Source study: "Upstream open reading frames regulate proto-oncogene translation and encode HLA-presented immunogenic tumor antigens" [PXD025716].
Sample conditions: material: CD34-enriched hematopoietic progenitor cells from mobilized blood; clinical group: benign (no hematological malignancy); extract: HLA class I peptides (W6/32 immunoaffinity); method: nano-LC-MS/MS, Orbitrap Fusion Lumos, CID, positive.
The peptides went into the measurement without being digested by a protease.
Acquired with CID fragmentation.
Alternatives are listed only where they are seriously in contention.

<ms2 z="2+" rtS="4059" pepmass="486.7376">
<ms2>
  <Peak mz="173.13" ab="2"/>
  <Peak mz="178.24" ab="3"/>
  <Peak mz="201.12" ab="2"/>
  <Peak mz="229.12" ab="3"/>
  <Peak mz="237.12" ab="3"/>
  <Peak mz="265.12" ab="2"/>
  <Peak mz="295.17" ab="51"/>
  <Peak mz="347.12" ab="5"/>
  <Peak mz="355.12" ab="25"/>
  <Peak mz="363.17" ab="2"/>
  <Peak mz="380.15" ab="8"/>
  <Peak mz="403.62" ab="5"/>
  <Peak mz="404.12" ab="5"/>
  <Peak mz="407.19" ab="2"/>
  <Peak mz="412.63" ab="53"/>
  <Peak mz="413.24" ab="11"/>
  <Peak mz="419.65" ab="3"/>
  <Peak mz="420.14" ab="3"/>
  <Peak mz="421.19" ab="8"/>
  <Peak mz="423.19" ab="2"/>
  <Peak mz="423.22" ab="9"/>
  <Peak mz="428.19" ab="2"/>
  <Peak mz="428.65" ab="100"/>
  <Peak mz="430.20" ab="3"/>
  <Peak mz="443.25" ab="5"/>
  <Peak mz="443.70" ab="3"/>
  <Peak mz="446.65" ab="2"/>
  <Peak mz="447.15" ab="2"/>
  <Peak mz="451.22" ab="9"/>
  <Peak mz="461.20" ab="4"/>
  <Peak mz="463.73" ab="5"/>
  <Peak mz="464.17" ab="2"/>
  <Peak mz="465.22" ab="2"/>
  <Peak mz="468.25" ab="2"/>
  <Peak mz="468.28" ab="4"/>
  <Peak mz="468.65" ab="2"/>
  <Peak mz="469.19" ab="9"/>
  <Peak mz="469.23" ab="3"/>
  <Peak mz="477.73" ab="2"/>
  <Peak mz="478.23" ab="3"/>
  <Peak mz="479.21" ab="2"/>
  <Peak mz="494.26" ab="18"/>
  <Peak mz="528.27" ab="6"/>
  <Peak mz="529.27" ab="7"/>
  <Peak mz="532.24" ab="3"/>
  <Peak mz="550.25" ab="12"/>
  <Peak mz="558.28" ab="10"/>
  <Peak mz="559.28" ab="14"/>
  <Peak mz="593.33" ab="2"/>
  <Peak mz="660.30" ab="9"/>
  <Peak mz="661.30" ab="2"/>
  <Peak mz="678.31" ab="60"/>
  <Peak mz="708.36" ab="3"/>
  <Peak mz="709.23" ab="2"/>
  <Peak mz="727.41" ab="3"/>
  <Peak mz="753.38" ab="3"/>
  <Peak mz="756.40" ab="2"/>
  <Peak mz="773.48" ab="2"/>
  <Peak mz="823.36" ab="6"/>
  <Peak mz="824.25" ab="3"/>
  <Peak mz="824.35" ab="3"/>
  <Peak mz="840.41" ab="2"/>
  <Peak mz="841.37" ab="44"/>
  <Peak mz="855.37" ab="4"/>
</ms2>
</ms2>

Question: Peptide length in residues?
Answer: 8 residues long.

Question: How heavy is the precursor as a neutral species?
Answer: Take the m/z, subtract 1.00728, multiply what remains by 2, and you get 971.461 Da.

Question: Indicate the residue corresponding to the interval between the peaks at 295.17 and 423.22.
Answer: The distance between the peaks is 128.05, which fits the residue mass of glutamine (Q), 128.06.

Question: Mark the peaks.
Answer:
237.12 → a(2)+
265.12 → b(2)+
295.17 → y(2)+
363.17 → int AQY
380.15 → b(3)+
423.22 → y(3)+
451.22 → a(4)+
461.20 → b(4)-H2O+
477.73 → precursor-H2O++
479.21 → b(4)+
494.26 → y(4)+
532.24 → b(5)-H2O+
550.25 → b(5)+
593.33 → y(5)+
660.30 → b(6)-H2O+
678.31 → b(6)+
708.36 → y(6)+
823.36 → b(7)-H2O+
824.35 → b(7)-NH3+
841.37 → b(7)+

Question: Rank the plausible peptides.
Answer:
  TYDVAQYI (99%)
Probably co-isolated: SILEDPPSI (2+, m/z 485.76): b(2)+ 201.12, y(4)+ 413.24, b(4)+ 443.25, y(5)+ 528.27, b(5)+ 558.28